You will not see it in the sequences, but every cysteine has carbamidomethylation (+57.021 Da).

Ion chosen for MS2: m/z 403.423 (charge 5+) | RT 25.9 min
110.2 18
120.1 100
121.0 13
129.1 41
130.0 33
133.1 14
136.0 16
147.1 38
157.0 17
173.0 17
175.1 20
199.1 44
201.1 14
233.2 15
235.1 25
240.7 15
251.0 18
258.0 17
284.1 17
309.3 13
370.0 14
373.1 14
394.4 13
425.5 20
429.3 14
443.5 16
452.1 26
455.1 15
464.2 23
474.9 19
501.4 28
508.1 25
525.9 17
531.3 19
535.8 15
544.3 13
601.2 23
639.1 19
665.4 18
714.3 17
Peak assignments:
  147.1 y1 +K
  464.2 y4 +FGL
  601.2 y5 +H
  714.3 y6 +L
  474.9 y8(2+) +PH
  531.3 y9(2+) +L
  665.4 y11(2+) +HM
  129.1 y1-H2O
  199.1 a2
  110.2 H immonium
  120.1 F immonium
Suggested sequence: LLSPCLHMLPHLHFGLK (prob. 0.99)
Elemental formula: C94H149N25O20S2; Monoisotopic mass: 2012.0852 Da; Intensity explained: 41%; Bond coverage: 7 of 16; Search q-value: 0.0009

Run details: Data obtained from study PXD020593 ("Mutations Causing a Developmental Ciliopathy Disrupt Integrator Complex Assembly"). Organisms in this study: Drosophila melanogaster and Homo sapiens. Sample conditions: strain: S2. Digestion enzyme: trypsin. The mass spectrometer used for acquisition was Orbitrap Fusion. Fragments were measured at unit resolution, so match them within 0.5 m/z.